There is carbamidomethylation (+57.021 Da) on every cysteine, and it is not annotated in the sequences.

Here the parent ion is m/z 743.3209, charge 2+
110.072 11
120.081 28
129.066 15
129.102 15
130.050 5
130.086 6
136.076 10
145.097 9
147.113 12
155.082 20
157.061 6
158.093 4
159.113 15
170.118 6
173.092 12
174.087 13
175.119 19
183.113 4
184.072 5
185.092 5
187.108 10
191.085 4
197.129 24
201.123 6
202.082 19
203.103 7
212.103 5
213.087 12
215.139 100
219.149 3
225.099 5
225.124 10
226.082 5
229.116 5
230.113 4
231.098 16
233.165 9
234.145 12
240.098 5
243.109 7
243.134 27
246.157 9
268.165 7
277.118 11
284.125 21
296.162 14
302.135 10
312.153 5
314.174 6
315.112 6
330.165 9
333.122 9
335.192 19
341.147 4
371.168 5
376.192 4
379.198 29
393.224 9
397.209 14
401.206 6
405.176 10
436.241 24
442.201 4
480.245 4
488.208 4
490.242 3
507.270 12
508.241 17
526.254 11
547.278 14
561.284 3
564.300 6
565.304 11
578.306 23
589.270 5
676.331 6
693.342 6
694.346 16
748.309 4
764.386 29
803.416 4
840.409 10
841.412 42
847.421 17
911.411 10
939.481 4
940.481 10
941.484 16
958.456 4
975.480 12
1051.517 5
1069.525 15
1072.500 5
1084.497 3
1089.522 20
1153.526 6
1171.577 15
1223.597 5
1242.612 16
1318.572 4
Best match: NSMNQM[Oxidation]WANFAR
How sure: 99%
Modified residues: oxidation on M6
Elemental formula: C62H92N20O19S2
Calculated mass: 1484.6289 Da
Share of listed intensity explained: 22%
Backbone bonds with an ion: 9 of 11
Residues whose order the peaks leave open: N1-S2, N4-Q5
Assigned peaks:
* 120.081 = Imm-F
* 158.093 = y1-17
* 174.087 = a2
* 175.119 = y1
* 184.072 = b2-18
* 202.082 = b2
* 246.157 = y2
* 315.112 = b3-18
* 333.122 = b3
* 393.224 = y3
* 490.242 = y4-17
* 507.270 = y4
* 561.284 = y5-17
* 578.306 = y5
* 764.386 = y6
* 847.421 = y7-64
* 911.411 = y7
* 975.480 = y8-64
* 1089.522 = y9-64
* 1153.526 = y9

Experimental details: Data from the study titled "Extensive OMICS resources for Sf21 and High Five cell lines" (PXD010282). The study covers Spodoptera frugiperda and Trichoplusia ni. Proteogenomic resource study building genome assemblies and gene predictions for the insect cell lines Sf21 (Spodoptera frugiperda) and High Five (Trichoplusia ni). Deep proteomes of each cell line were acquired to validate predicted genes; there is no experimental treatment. Conditions of this sample: strain: Sf21; material: cells; extract: tryptic peptides, high pH reversed-phase prefractionated; method: MaxQuant Andromeda peak list, HCD FTMS. The enzyme used for digestion was trypsin. Note that fragments of known charge are reported as if singly charged.